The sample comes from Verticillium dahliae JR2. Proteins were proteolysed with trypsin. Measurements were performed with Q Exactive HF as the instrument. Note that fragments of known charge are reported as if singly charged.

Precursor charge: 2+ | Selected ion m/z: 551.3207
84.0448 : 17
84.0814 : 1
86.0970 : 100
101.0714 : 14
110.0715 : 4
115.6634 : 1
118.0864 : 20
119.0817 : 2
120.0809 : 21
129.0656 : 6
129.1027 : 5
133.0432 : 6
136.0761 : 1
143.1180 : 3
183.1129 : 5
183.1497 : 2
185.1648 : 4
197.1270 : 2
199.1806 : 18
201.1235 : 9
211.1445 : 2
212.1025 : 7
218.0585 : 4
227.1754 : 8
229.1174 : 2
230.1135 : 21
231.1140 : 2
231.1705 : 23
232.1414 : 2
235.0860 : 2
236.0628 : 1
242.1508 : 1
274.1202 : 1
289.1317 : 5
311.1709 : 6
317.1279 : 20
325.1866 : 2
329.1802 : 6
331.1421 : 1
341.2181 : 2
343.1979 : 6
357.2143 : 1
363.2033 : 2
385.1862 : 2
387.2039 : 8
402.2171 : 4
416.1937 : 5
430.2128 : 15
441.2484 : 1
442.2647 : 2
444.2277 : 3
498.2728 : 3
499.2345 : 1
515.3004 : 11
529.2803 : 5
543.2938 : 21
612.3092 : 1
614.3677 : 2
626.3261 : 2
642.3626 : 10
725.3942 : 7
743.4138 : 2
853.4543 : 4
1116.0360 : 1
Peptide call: LLC(+57.02)GVVTQLV [99%]
Modified residues: carbamidomethylation on C3
Chemical formula: C49H88N12O14S
Monoisotopic mass: 1100.6264 Da
Bonds covered: 8 of 9
Precursor neutral mass: 1100.627 Da
Explained peaks:
- imm. Q-NH3, 84.0448
- imm. L/I, 86.0970
- imm. Q, 101.0714
- y1, 118.0864
- imm. C(cam), 133.0432
- int(VT-H2O), 183.1129
- a2, 199.1806
- int(VT), 201.1235
- int(TQ-H2O), 212.1025
- int(C(+57.02)G), 218.0585
- b2, 227.1754
- int(TQ), 230.1135
- int(TQ) M+1, 231.1140
- y2, 231.1705
- int(QL), 242.1508
- int(LC(+57.02)), 274.1202
- int(VTQ-H2O), 311.1709
- int(C(+57.02)GV), 317.1279
- int(TQL-H2O), 325.1866
- int(VTQ), 329.1802
- int(LC(+57.02)G), 331.1421
- y3-H2O, 341.2181
- int(TQL), 343.1979
- int(GVVT), 357.2143
- b3, 387.2039
- int(C(+57.02)GVV), 416.1937
- int(LC(+57.02)GV), 430.2128
- y4-H2O, 442.2647
- b4, 444.2277
- a5, 515.3004
- b5, 543.2938
- a6, 614.3677
- b6, 642.3626
- b7-H2O, 725.3942
- b7, 743.4138
- b8-H2O, 853.4543